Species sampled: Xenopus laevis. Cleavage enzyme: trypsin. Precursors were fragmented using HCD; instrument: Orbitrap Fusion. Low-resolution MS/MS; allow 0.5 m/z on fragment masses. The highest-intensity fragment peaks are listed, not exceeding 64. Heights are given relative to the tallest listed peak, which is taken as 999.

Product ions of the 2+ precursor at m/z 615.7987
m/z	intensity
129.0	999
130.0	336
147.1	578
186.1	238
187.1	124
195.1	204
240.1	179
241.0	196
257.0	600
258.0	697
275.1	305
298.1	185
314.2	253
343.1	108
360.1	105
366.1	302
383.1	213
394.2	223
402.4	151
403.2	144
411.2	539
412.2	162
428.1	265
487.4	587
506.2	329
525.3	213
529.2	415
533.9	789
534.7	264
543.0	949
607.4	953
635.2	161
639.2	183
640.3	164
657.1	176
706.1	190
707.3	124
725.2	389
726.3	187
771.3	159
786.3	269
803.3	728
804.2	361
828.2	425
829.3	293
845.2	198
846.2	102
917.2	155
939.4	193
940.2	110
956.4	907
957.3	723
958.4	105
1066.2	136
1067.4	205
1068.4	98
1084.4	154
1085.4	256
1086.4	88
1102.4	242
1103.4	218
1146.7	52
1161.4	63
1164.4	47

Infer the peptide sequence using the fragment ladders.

Precursor at m/z 615.7987 and 2+, hence neutral mass 1229.583 Da.

y series, read from the C-terminus, starting from water plus a proton (19.018):
y1 147.1: +128.1 = K/Q
y2 275.1: +128.0 = K/Q
y4 506.2: +231.1 = maybe C + K/Q; order not shown
y5 635.2: +129.0 = E
y6 706.1: +70.9 = A
y7 803.3: +97.2 = P
y8 917.2: +113.9 = N
y10 1102.4: +185.2 = maybe A + N, or G + K/Q; order not shown
The last y ion falls 128.2 short of MH+, which corresponds to K/Q

b series | from N-terminus | start H+ (1.007):
b2 186.1: +185.1 = maybe A + N, or G + K/Q; order not shown
b3 314.2: +128.1 = K/Q
b4 428.1: +113.9 = N
b5 525.3: +97.2 = P
b7 725.2: +199.9 = maybe A + E, or C + P, or L/I + S, or T + V; order not shown
b8 828.2: +103.0 = C
b9 956.4: +128.2 = K/Q
b10 1084.4: +128.0 = K/Q
From the end of the b ladder to the whole peptide (MH+, less water): 128.2 = K/Q

The complement of y 1102.4 lies 56.9 from b 186.1: G

The peptide that matches is KGQNPAECKQQ, with a calculated mass of 1229.582 Da. The ladders do not distinguish K from Q.

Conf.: 0.99
Annotation: 129.0 -> y1-H2O, 147.1 -> y1, 186.1 -> b2, 257.0 -> y2-H2O, 258.0 -> y2-NH3, 275.1 -> y2, 314.2 -> b3, 402.4 -> y7²⁺, 411.2 -> b4-NH3, 412.2 -> b4-NH3 M+1, 428.1 -> b4, 506.2 -> y4, 525.3 -> b5, 635.2 -> y5, 706.1 -> y6, 725.2 -> b7, 726.3 -> b7 M+1, 786.3 -> y7-NH3, 803.3 -> y7, 804.2 -> y7 M+1, 828.2 -> b8, 829.3 -> b8 M+1, 917.2 -> y8, 939.4 -> b9-NH3, 956.4 -> b9, 1067.4 -> b10-NH3, 1068.4 -> b10-NH3 M+1, 1084.4 -> b10, 1102.4 -> y10